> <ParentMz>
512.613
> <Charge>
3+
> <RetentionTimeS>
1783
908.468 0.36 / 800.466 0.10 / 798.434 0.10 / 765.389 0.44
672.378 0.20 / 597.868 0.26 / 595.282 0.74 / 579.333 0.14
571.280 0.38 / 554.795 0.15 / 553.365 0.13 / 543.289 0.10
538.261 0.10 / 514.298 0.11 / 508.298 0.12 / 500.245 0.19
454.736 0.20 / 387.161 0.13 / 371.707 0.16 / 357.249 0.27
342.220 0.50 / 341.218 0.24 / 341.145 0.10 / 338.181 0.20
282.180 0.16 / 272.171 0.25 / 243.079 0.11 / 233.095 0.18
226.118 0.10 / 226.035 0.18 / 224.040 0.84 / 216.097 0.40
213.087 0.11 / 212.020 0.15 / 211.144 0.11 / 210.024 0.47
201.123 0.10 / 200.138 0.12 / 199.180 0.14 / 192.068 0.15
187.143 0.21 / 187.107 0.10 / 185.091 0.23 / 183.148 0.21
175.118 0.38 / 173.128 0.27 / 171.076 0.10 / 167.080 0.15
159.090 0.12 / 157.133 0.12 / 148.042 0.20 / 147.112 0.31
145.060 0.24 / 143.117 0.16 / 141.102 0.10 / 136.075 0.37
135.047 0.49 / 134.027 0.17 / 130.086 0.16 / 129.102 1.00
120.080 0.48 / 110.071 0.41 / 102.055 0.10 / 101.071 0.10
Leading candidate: SGAIVSIGSNAAHVPR - 0.99
Chemical formula: C65H110N22O21
Theoretical neutral mass: 1534.8216 Da
Intensity explained: 17%
Bonds covered: 8 of 15
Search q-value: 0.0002
Ion assignments: imm(H) (110.071); b3 (216.097); y1 (175.118); y9 (908.468); y2 (272.171); b2 (145.060); y9++ (454.736); y11++ (554.795); y5 (579.333); y4 (508.298)

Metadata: enzyme=trypsin. Source instrument: Q Exactive HF.